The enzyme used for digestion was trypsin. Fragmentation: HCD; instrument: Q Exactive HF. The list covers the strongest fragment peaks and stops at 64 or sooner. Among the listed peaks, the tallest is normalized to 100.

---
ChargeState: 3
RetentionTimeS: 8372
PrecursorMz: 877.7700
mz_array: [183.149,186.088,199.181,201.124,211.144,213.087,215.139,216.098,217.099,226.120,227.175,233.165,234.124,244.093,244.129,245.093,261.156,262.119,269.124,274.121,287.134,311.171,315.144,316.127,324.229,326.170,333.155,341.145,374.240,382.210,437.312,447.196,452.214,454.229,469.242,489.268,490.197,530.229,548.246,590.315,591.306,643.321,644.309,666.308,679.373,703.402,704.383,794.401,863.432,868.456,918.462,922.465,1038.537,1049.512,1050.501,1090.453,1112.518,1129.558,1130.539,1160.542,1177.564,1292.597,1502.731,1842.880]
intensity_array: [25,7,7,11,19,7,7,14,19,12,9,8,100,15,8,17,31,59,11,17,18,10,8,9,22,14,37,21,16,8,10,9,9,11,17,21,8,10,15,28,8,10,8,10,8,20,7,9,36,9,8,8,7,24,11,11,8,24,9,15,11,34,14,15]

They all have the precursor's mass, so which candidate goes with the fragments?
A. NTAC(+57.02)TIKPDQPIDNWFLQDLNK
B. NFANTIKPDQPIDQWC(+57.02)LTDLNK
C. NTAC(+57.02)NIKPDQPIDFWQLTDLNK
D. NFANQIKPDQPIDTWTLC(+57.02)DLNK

Answer: B
b and y ions matched: 6 for A, 16 for B, 7 for C and 8 for D.

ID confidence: 99%
Explained peaks:
  234.124 a2
  262.119 b2
  333.155 b3
  863.432 y7
  1292.597 y10
  261.156 y2
  590.315 y5
  183.149 int. PI-CO
  1129.558 b10
  1049.512 y8
  489.268 y4
  341.145 int. PDQ
  703.402 y6
  211.144 int. PI
  287.134 int. ANT
  245.093 b2-NH3
  274.121 int. C(+57.02)L
  469.242 int. KPDQ
  374.240 y3
  244.093 int. DQ
  548.246 b5
  1160.542 y9-NH3
  1842.880 y15
  216.098 int. NT
  326.170 int. PID
  1502.731 y12
  226.120 int. QP
  269.124 int. ANT-H2O
  1177.564 y9
  454.229 int. DQPI
  666.308 int. PDQPID
  643.321 b6-H2O
  530.229 b5-H2O
  447.196 b4
  316.127 b3-NH3
  244.129 y2-NH3
  490.197 int. C(+57.02)LTD
  315.144 b3-H2O
  644.309 b6-NH3
  213.087 int. PD
  215.139 int. TI
  186.088 int. AN